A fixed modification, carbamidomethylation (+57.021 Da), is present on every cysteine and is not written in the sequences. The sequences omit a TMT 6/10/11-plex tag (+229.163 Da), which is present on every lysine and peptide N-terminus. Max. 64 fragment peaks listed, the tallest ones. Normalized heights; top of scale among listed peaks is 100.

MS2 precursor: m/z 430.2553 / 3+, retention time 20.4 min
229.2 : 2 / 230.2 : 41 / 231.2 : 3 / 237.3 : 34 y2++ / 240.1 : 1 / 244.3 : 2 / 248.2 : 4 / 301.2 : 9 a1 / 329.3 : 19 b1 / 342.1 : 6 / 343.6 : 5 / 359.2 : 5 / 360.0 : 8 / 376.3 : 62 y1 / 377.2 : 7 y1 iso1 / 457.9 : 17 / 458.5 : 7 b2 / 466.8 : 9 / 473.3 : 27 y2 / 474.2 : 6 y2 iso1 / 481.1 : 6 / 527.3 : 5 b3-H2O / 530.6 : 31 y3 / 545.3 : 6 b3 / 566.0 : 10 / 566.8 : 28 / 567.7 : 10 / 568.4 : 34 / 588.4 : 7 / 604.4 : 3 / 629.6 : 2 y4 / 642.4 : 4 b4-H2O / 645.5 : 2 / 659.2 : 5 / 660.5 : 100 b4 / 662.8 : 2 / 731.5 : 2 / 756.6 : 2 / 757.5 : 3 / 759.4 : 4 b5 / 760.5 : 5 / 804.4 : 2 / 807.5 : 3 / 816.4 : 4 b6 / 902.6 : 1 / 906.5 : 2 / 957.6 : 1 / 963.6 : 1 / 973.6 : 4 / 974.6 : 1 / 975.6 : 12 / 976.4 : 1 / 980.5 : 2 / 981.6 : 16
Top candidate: VESDVGPK - 99%
Precursor error: +0.0 ppm
Intensity explained: 55%
Backbone bonds with an ion: 7 of 7
From protein: Basement membrane-specific heparan sulfate proteoglycan core protein (Hspg2, E9PZ16)
Precursor neutral mass: 1287.744 Da
Residues whose order the peaks leave open: none

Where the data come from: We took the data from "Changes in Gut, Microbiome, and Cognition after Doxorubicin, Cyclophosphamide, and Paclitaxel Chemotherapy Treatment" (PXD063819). Organism: Mus musculus. Mice were treated with chemotherapy (doxorubicin, cyclophosphamide and paclitaxel) to relate intestinal inflammation, gut microbiome changes and cognitive changes. Proteins were quantified in one TMT multiplex combining treated and control samples, split into basic-pH super-fractions. The peptides come from proteins digested with trypsin. Instrument | Orbitrap Eclipse. MS2 resolution: low (0.5 m/z tolerance).